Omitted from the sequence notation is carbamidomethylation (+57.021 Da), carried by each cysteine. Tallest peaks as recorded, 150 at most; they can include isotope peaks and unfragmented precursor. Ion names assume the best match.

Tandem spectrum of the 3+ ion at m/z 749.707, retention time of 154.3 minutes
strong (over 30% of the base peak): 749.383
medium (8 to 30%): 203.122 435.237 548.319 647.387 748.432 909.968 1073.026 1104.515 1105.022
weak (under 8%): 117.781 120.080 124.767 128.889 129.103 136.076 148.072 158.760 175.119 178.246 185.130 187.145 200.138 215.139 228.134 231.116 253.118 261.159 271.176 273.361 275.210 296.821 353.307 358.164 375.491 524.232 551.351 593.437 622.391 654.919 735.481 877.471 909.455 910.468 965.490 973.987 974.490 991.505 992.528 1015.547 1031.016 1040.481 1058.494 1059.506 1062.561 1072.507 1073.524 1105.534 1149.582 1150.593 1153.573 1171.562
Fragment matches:
175.119,y1 +R
435.237,y3 +PY
548.319,y4 +L
647.387,y5 +V
877.471,y7 +ET
991.505,y8 +N
1062.561,y9 +A
1149.582,y10 +S
231.116,b2 +MV
203.122,a2
120.080,Imm-F
136.076,Imm-Y
1150.593,y10 M+1
Rank 1: MVYSIFDELSANETVLPYR (very strong)
Modifications: none
Chemical formula: C102H155N23O32S
Monoisotopic mass: 2246.0929 Da
Share of listed intensity explained: 21%
Taxon: Caenorhabditis elegans
Precursor neutral mass: 2246.099 Da
Stretches of unproven order: M1-V2, Y3-L9, E13-T14, P17-Y18

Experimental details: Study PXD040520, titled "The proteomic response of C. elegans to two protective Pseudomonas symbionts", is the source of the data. Source organism: Caenorhabditis elegans. The sample: material: whole body; genotype: wild type; treatment: Escherichia coli OP50 (control); time: 12 h post L4 (young adult); medium: peptone-free medium plates. The digesting enzyme was trypsin. Note that the data were acquired on Orbitrap Fusion Lumos with HCD fragmentation.